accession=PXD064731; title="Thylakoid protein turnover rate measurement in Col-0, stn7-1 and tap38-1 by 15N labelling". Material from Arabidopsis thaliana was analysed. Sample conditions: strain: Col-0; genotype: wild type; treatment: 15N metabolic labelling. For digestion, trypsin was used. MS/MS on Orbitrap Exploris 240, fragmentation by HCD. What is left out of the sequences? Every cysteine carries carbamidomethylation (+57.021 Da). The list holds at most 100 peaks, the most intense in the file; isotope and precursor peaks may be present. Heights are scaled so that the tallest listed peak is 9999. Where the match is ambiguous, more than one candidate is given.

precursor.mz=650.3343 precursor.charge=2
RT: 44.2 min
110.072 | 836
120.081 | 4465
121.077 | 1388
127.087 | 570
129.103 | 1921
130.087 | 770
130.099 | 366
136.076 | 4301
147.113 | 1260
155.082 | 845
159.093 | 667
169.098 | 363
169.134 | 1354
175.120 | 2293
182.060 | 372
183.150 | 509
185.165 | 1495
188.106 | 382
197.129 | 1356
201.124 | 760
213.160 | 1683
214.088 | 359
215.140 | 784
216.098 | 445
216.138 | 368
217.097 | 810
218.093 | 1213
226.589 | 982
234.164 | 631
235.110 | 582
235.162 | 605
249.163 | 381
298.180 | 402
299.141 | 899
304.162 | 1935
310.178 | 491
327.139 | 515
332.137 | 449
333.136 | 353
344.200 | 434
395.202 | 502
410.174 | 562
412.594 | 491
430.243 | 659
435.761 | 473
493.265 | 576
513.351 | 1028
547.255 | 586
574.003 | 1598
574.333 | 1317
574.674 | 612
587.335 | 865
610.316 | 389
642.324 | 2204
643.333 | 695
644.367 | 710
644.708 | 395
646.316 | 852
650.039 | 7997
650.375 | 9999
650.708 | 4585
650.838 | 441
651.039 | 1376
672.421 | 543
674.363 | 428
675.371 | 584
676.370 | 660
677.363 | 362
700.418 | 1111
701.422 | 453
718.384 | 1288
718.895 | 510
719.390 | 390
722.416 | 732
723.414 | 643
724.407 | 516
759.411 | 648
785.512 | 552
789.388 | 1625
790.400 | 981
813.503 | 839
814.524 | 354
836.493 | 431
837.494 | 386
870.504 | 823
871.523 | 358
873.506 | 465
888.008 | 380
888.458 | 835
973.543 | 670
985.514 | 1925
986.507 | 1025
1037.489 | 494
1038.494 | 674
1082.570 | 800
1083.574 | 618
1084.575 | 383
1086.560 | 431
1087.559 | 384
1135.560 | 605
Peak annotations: 136.076 (immonium Y), 175.120 (y_1), 299.141 (a_2), 304.162 (y_2), 327.139 (b_2), 410.174 (b_3-H2O), 547.255 (y_5), 646.316 (y_6), 759.411 (y_7), 973.543 (y_9)
Best candidate: YYTLIVGAN[+0.9840]ER
Conf.: very likely, 85%
Alternatives: anything else (long shot, 15%)
Calculated mass: 1298.6507 Da
Share of listed intensity explained: 13%
Bonds covered: 6 of 10
Order not fixed by the main ion series: T3-L4, G7-N9